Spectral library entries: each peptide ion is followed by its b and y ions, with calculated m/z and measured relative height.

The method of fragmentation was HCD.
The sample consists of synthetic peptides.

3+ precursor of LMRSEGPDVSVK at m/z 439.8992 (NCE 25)
147.113=7.0 <y1>
245.132=2.0 <b2>
246.181=2.0 <y2>
309.157=4.0 <b5^2>
322.684=27.0 <y6^2>
333.213=8.0 <y3>
337.668=4.0 <b6^2>
351.195=9.0 <y7^2>
386.195=1.0 <b7^2>
432.282=13.0 <y4>
443.708=6.0 <b8^2>
488.265=1.0 <b4>
537.283=36.0 <y10^2>
547.309=17.0 <y5>
602.803=100.0 <y11^2>
617.308=12.0 <b5>
644.361=12.0 <y6>
674.329=26.0 <b6>
701.383=10.0 <y7>
886.409=4.0 <b8>

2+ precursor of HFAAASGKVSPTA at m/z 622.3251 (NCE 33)
191.103=17.0 <y2>
285.135=100.0 <b2>
288.155=55.0 <y3>
356.172=25.0 <b3>
375.187=22.0 <y4>
427.209=18.0 <b4>
498.246=13.0 <b5>
577.801=19.0 <b12^2>
746.404=15.0 <y8>
770.394=16.0 <b8>
817.441=12.0 <y9>
869.463=9.0 <b9>
888.479=25.0 <y10>
956.495=23.0 <b10>
959.516=44.0 <y11>
1106.584=17.0 <y12>

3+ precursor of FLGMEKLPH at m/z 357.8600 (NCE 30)
156.077=61.0 <y1>
247.658=2.0 <y4^2>
253.130=100.0 <y2>
261.160=4.0 <b2>
312.179=4.0 <y5^2>
318.181=6.0 <b3>
366.214=18.0 <y3>
377.699=13.0 <y6^2>
406.210=60.0 <y7^2>
462.752=21.0 <y8^2>
494.309=13.0 <y4>
623.351=27.0 <y5>
754.392=3.0 <y6>
811.413=12.0 <y7>

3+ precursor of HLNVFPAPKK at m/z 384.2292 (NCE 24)
147.113=3.0 <y1>
251.150=9.0 <b2>
270.679=16.0 <y5^2>
275.208=2.0 <y2>
306.169=1.0 <b5^2>
344.213=2.0 <y6^2>
365.193=16.0 <b3>
372.261=37.0 <y3>
443.298=8.0 <y4>
464.262=100.0 <b4>
540.350=81.0 <y5>
611.330=12.0 <b5>
687.419=1.0 <y6>

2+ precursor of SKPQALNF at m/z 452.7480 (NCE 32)
166.086=100.0 <y1>
216.134=40.0 <b2>
256.645=5.0 <b5^2>
280.129=31.0 <y2>
512.283=38.0 <b5>
625.367=13.0 <b6>
689.362=13.0 <y6>
739.410=12.0 <b7>

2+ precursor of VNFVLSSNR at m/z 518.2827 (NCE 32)
175.119=4.0 <y1>
214.119=64.0 <b2>
289.162=2.0 <y2>
361.187=40.0 <b3>
376.194=7.0 <y3>
460.255=3.0 <b4>
463.226=42.0 <y4>
576.310=100.0 <y5>
675.378=48.0 <y6>
822.447=53.0 <y7>
936.490=11.0 <y8>

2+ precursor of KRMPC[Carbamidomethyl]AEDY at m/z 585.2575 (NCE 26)
182.081=9.0 <y1>
285.203=3.0 <b2>
297.108=15.0 <y2>
337.167=1.0 <b5^2>
372.686=4.0 <b6^2>
416.244=5.0 <b3>
426.151=2.0 <y3>
437.207=26.0 <b7^2>
494.721=100.0 <b8^2>
497.188=1.0 <y4>
673.327=3.0 <b5>
744.364=9.0 <b6>
754.271=5.0 <y6>
873.407=17.0 <b7>
885.312=4.0 <y7>
988.434=9.0 <b8>
1041.413=3.0 <y8>

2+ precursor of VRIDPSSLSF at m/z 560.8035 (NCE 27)
166.086=54.0 <y1>
253.118=100.0 <y2>
256.177=1.0 <b2>
366.202=3.0 <y3>
369.261=1.0 <b3>
378.206=3.0 <b7^2>
434.748=6.0 <b8^2>
478.264=30.0 <b9^2>
484.288=24.0 <b4>
581.341=2.0 <b5>
637.319=4.0 <y6>
668.373=13.0 <b6>
755.405=56.0 <b7>
868.489=95.0 <b8>
955.521=33.0 <b9>

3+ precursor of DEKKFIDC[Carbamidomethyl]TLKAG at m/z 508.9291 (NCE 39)
147.076=83.9 <y2>
245.077=44.4 <b2>
245.155=2.5 <y5^2>
275.171=100.0 <y3>
324.671=7.4 <b5^2>
325.171=8.6 <y6^2>
373.172=9.9 <b3>
381.213=7.4 <b6^2>
388.255=35.8 <y4>
438.727=14.8 <b7^2>
439.226=3.7 <y8^2>
489.303=22.2 <y5>
501.267=21.0 <b4>
569.266=4.9 <b9^2>
576.808=4.9 <y10^2>
640.855=4.9 <y11^2>
648.335=38.3 <b5>
649.334=32.1 <y6>
761.419=18.5 <b6>
764.361=19.8 <y7>
876.446=7.4 <b7>
877.445=4.9 <y8>
1024.513=6.2 <y9>
1036.477=2.5 <b8>
1137.525=3.7 <b9>
1250.609=2.5 <b10>

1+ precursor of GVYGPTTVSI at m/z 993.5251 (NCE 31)
157.097=7.8 <b2>
219.134=27.8 <y2>
318.202=4.4 <y3>
320.160=23.3 <b3>
377.182=51.1 <b4>
419.250=8.9 <y4>
474.235=20.0 <b5>
575.282=46.7 <b6>
617.350=100.0 <y6>
674.372=37.8 <y7>
676.330=47.8 <b7>
775.398=27.8 <b8>
837.435=24.4 <y8>
862.430=7.8 <b9>

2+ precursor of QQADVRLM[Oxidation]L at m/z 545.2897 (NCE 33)
132.102=10.0 <y1>
257.124=13.0 <b2>
279.137=12.0 <y2>
328.162=3.0 <b3>
392.221=5.0 <y3>
417.231=6.0 <y7^2>
479.742=28.0 <b8^2>
548.323=43.0 <y4>
647.391=98.0 <y5>
762.418=61.0 <y6>
833.455=100.0 <y7>
961.514=8.0 <y8>

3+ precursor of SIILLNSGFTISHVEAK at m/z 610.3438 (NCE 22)
201.123=25.0 <b2>
218.150=3.0 <y2>
314.207=18.0 <b3>
427.292=8.0 <b4>
540.376=3.0 <b5>
544.790=3.0 <y10^2>
588.306=4.0 <y11^2>
645.328=25.0 <y12^2>
670.352=2.0 <y6>
701.870=52.0 <y13^2>
758.412=61.0 <y14^2>
806.441=3.0 <b15^2>
814.954=100.0 <y15^2>
884.484=2.0 <y8>
1088.573=1.0 <y10>

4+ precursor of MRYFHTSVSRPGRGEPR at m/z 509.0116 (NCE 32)
175.119=25.0 <y1>
272.172=100.0 <y2>
368.173=25.0 <b5^2>
433.569=12.5 <y12^3>
582.633=37.5 <y15^3>
587.958=100.0 <b15^3>
598.281=12.5 <b4>
599.326=25.0 <y11^2>
649.850=25.0 <y12^2>